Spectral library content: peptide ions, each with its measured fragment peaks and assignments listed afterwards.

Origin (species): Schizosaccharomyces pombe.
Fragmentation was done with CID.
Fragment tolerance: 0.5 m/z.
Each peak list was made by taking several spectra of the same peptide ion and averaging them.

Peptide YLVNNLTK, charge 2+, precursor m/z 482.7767
-----
• 136.00 → 2
• 204.20 → 1
• 228.10 → 1
• 243.30 → 2
• 248.40 → 3
• 249.20 → 32 (a2+)
• 250.10 → 3
• 251.20 → 1
• 258.10 → 1
• 277.10 → 20 (b2+)
• 278.10 → 2
• 329.20 → 2
• 331.10 → 2
• 341.40 → 1
• 361.20 → 2
• 376.10 → 4 (b3+)
• 377.50 → 1
• 383.20 → 2
• 388.80 → 1
• 398.20 → 1
• 401.30 → 1
• 412.40 → 2
• 413.40 → 1
• 418.20 → 1
• 424.10 → 1
• 425.00 → 2
• 426.10 → 3
• 434.00 → 1
• 437.30 → 3
• 438.20 → 2
• 440.40 → 1
• 442.50 → 1
• 444.20 → 2
• 446.40 → 2
• 447.90 → 3
• 450.50 → 3
• 451.60 → 2
• 452.40 → 2
• 456.40 → 3
• 456.90 → 1
• 460.30 → 4
• 461.30 → 3
• 463.30 → 1
• 464.00 → 6
• 465.00 → 7
• 466.50 → 3
• 468.00 → 6
• 469.20 → 1
• 470.30 → 3
• 471.00 → 4
• 471.90 → 2
• 473.50 → 26 (prec-H2O++)
• 474.40 → 13
• 475.10 → 5
• 476.40 → 3
• 525.40 → 1
• 529.50 → 2
• 547.30 → 2
• 549.70 → 2
• 562.00 → 1
• 564.10 → 1
• 571.10 → 2
• 572.20 → 2
• 576.40 → 1
• 579.00 → 2
• 580.50 → 2
• 583.30 → 14
• 585.40 → 1
• 587.10 → 2
• 589.30 → 24 (y5+)
• 590.40 → 3 (y5+ isotope)
• 596.10 → 3
• 600.00 → 2
• 601.40 → 3
• 602.90 → 1
• 607.20 → 2
• 609.10 → 1
• 616.10 → 2
• 620.10 → 1
• 623.20 → 6
• 624.10 → 5
• 635.30 → 2
• 637.30 → 2
• 638.50 → 1
• 650.10 → 1
• 657.50 → 1
• 672.20 → 2
• 688.30 → 100 (y6+)
• 689.50 → 17
• 692.20 → 2
• 693.40 → 2
• 694.50 → 2
• 700.40 → 2
• 701.40 → 2
• 719.30 → 3
• 736.70 → 3
• 737.40 → 4
• 801.50 → 7 (y7+)
• 802.40 → 1 (y7+ isotope)
• 818.30 → 1
-----
P(correct): 0.99

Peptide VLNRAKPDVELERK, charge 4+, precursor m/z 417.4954
-----
• 152.20 → 2
• 185.20 → 5
• 213.10 → 4
• 273.30 → 9 (y4++)
• 303.40 → 5 (y2+)
• 304.40 → 3
• 323.40 → 1
• 329.20 → 5
• 330.00 → 2
• 333.20 → 1
• 341.90 → 2
• 342.90 → 1
• 361.30 → 1
• 366.30 → 2
• 368.60 → 2
• 375.10 → 3
• 376.80 → 2
• 377.60 → 2
• 382.50 → 4
• 383.10 → 3
• 384.70 → 2
• 386.30 → 2
• 387.60 → 9 (y6++)
• 388.40 → 2
• 389.80 → 2
• 390.40 → 6
• 391.30 → 3
• 392.10 → 3
• 393.10 → 2
• 429.30 → 2
• 432.30 → 9 (y3+)
• 433.60 → 4
• 434.50 → 2
• 437.50 → 2
• 438.80 → 4
• 441.60 → 2
• 443.10 → 6
• 445.40 → 2
• 447.10 → 1
• 447.90 → 10 (b8++ or y11+++)
• 452.50 → 2
• 455.90 → 2
• 465.80 → 2
• 470.30 → 10
• 471.60 → 7
• 472.50 → 4
• 474.50 → 4
• 475.60 → 2
• 477.60 → 4
• 480.00 → 7
• 480.50 → 8
• 481.40 → 2
• 483.30 → 3 (b4+)
• 484.50 → 3
• 485.80 → 57 (y12+++)
• 486.40 → 10
• 488.70 → 3
• 493.50 → 32 (y8++)
• 494.30 → 7
• 495.00 → 1
• 497.60 → 9 (b9++)
• 498.30 → 3
• 499.00 → 4
• 507.50 → 3
• 508.40 → 5
• 512.10 → 7
• 513.80 → 11
• 517.50 → 14
• 520.00 → 2
• 523.40 → 100 (y13+++)
• 524.40 → 5
• 525.20 → 2
• 526.50 → 5
• 527.60 → 5
• 528.40 → 3
• 530.90 → 2
• 536.50 → 3
• 539.20 → 2
• 545.40 → 13 (y4+)
• 546.40 → 4 (y4+ isotope)
• 547.40 → 2
• 549.30 → 2
• 552.50 → 3
• 553.50 → 4
• 554.40 → 4 (b5+)
• 560.60 → 2
• 561.80 → 15 (b10++)
• 569.30 → 2
• 577.50 → 2
• 583.40 → 4
• 584.40 → 2
• 642.40 → 2
• 656.30 → 1
• 665.10 → 1
• 674.50 → 3 (y5+)
• 682.60 → 7 (b6+)
• 683.40 → 2 (b6+ isotope)
• 720.40 → 1
• 773.60 → 3 (y6+)
• 781.40 → 2
-----
P(correct): 0.99

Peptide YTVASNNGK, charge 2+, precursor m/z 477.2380
-----
• 175.20 → 2
• 192.10 → 16
• 202.00 → 2
• 237.10 → 18 (a2+)
• 247.10 → 9 (b2-H2O+)
• 265.20 → 30 (b2+)
• 272.10 → 2
• 291.00 → 3
• 301.10 → 5 (y3-NH3+)
• 312.20 → 2
• 317.80 → 3
• 330.40 → 1
• 336.20 → 5 (a3+)
• 345.30 → 8 (y7++)
• 346.20 → 16 (b3-H2O+)
• 347.20 → 2
• 348.20 → 2
• 363.80 → 3
• 380.30 → 1
• 392.00 → 1
• 396.70 → 3
• 399.20 → 2
• 405.20 → 1
• 407.20 → 2 (a4+)
• 413.30 → 9
• 414.20 → 5
• 415.30 → 3
• 417.20 → 3 (b4-H2O+)
• 419.10 → 2
• 423.30 → 12
• 431.10 → 2
• 432.20 → 9 (y4+)
• 433.20 → 4
• 435.30 → 9 (b4+)
• 436.80 → 4
• 438.30 → 3
• 440.40 → 2
• 441.20 → 4
• 446.00 → 4
• 447.50 → 4
• 450.40 → 3
• 454.60 → 4
• 456.30 → 6
• 459.20 → 38
• 460.30 → 11
• 461.80 → 4
• 465.00 → 5
• 468.10 → 89 (prec-H2O++)
• 468.90 → 24
• 470.20 → 2
• 504.00 → 2
• 506.80 → 1
• 519.30 → 27 (y5+)
• 520.10 → 4
• 567.40 → 2
• 590.30 → 53 (y6+)
• 591.40 → 7 (y6+ isotope)
• 654.80 → 1
• 671.20 → 3
• 672.10 → 3
• 684.30 → 5
• 689.30 → 100 (y7+)
• 690.40 → 21 (y7+ isotope)
• 691.20 → 1
• 694.00 → 2
• 790.40 → 5
• 791.10 → 1
• 800.50 → 1
-----
P(correct): 0.99

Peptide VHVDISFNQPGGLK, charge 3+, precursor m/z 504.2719
-----
• 226.10 → 10
• 236.30 → 10
• 244.20 → 14
• 281.00 → 20
• 282.00 → 25
• 308.20 → 11
• 326.20 → 12
• 348.50 → 8
• 357.40 → 19
• 367.40 → 8
• 374.00 → 8
• 376.70 → 10
• 381.70 → 10
• 385.80 → 11
• 390.90 → 19
• 399.80 → 15 (b7++)
• 415.30 → 18
• 416.10 → 12
• 420.20 → 10
• 422.30 → 31
• 423.00 → 11
• 430.90 → 30 (y8++)
• 433.00 → 10
• 440.30 → 10
• 442.70 → 16
• 446.70 → 9
• 447.70 → 8
• 448.40 → 13
• 451.40 → 18 (b4+)
• 456.80 → 21 (b8++)
• 458.20 → 11
• 459.30 → 12
• 460.20 → 10
• 465.00 → 8
• 466.00 → 27
• 466.90 → 9
• 468.80 → 14
• 471.20 → 100 (y5+)
• 472.40 → 18 (y5+ isotope)
• 473.40 → 14
• 474.20 → 15 (y9++)
• 475.30 → 10
• 476.30 → 8
• 477.40 → 26
• 478.00 → 13
• 483.50 → 14
• 484.00 → 10
• 486.30 → 47
• 487.20 → 22
• 488.40 → 16
• 489.90 → 20
• 491.90 → 58
• 492.90 → 58
• 493.90 → 10
• 495.00 → 57
• 495.80 → 45
• 497.70 → 21
• 512.10 → 13
• 521.00 → 55 (b9++)
• 549.70 → 8
• 564.40 → 26 (b5+)
• 569.70 → 8
• 579.40 → 8
• 580.20 → 12
• 581.30 → 13
• 595.70 → 11
• 597.10 → 8
• 599.40 → 29 (y6+)
• 600.60 → 11 (y6+ isotope)
• 604.10 → 9
• 606.10 → 12
• 614.90 → 8
• 617.50 → 10
• 618.60 → 10
• 624.50 → 9
• 632.50 → 9
• 633.30 → 16
• 634.20 → 9
• 635.10 → 13
• 637.30 → 9
• 638.20 → 10 (y12++)
• 649.20 → 8
• 651.40 → 36 (b6+)
• 656.60 → 9
• 661.80 → 8
• 665.50 → 9
• 667.50 → 18
• 674.40 → 22
• 675.00 → 9
• 682.60 → 22
• 683.20 → 8
• 692.70 → 10
• 696.40 → 11
• 699.60 → 8
• 713.30 → 46 (y7+)
• 714.50 → 9
• 780.30 → 8 (b7-H2O+)
• 795.60 → 14
• 798.60 → 20 (b7+)
• 1040.70 → 8 (b9+)
-----
P(correct): 0.99

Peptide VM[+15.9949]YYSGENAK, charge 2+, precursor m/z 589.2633
-----
• 166.10 → 2
• 183.10 → 3
• 230.00 → 5
• 247.10 → 15 (b2+)
• 288.30 → 2
• 311.20 → 2
• 332.20 → 3 (y3+)
• 341.30 → 4
• 346.10 → 4
• 392.40 → 2
• 397.20 → 3
• 410.20 → 11 (b3+)
• 411.10 → 2 (b3+ isotope)
• 425.30 → 2
• 433.40 → 3
• 440.30 → 5
• 441.20 → 3
• 443.20 → 5 (y4-H2O+)
• 461.20 → 2 (y4+)
• 467.10 → 3
• 470.30 → 2
• 472.20 → 4
• 474.30 → 4
• 475.40 → 3
• 479.40 → 2
• 481.50 → 2
• 487.90 → 2
• 488.80 → 3
• 491.40 → 4
• 492.60 → 2
• 495.50 → 3
• 497.40 → 4
• 500.50 → 3
• 502.70 → 3
• 503.70 → 2
• 510.30 → 3
• 513.20 → 4
• 517.30 → 3
• 518.30 → 12 (y5+)
• 519.40 → 4 (y5+ isotope)
• 522.40 → 3
• 526.10 → 4
• 527.60 → 3
• 529.70 → 3
• 530.90 → 3
• 532.40 → 3
• 536.20 → 16
• 536.90 → 12
• 539.70 → 14 (y9++)
• 540.40 → 6
• 542.80 → 2
• 544.40 → 5
• 545.40 → 8
• 546.30 → 3
• 548.20 → 4
• 549.90 → 3
• 552.30 → 3
• 553.60 → 11
• 554.10 → 7
• 555.40 → 2
• 557.30 → 18
• 558.40 → 5
• 559.60 → 3
• 560.00 → 3
• 561.70 → 2
• 562.30 → 5
• 563.30 → 3
• 564.40 → 2
• 566.60 → 4
• 567.60 → 4
• 568.60 → 6
• 570.40 → 19
• 571.30 → 53
• 572.50 → 14
• 573.20 → 7 (b4+)
• 575.10 → 3
• 577.10 → 11
• 580.00 → 31 (prec-H2O++)
• 580.80 → 20
• 605.30 → 18 (y6+)
• 606.30 → 4 (y6+ isotope)
• 634.70 → 2
• 660.20 → 2 (b5+)
• 681.30 → 4
• 689.20 → 2
• 699.50 → 2
• 737.30 → 16
• 738.40 → 6
• 750.30 → 3
• 768.40 → 29 (y7+)
• 769.40 → 9 (y7+ isotope)
• 773.70 → 3
• 836.20 → 16
• 838.50 → 2
• 913.20 → 2
• 924.50 → 3
• 931.40 → 100 (y8+)
• 932.40 → 38 (y8+ isotope)
• 975.90 → 3
• 1031.20 → 3
-----
P(correct): 0.99